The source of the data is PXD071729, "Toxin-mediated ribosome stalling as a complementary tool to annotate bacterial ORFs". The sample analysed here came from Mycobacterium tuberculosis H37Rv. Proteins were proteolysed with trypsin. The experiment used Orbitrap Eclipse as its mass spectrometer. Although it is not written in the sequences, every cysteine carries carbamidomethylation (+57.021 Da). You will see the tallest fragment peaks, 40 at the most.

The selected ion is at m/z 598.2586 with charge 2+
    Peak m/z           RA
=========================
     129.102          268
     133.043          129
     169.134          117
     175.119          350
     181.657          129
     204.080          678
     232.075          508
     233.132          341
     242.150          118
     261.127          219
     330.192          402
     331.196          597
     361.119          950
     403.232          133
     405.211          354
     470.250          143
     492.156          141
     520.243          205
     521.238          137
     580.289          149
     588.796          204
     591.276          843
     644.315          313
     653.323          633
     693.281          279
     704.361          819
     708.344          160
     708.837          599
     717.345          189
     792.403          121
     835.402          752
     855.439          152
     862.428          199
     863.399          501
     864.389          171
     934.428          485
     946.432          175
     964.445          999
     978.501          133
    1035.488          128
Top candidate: CAEMIADTER
Confidence: secure
Modified residues: only the fixed ones
Calculated mass: 1194.5009 Da
Mass error: +1.5 ppm
Explained intensity: 50%
Bonds covered: 8 of 9
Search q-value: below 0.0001
Protein match: Probable acyl-CoA dehydrogenase FadE6 (fadE6, P95228)
Protein positions: 257-266
Organism: Mycobacterium tuberculosis
Neutral mass: 1194.503 Da
Order taken from the database: T8-E9
Ion assignments: 133.043 = a1, 175.119 = y1, 204.080 = a2, 232.075 = b2, 361.119 = b3, 405.211 = y3, 492.156 = b4, 520.243 = y4, 591.276 = y5, 704.361 = y6, 835.402 = y7, 946.432 = y8-H2O, 964.445 = y8, 1035.488 = y9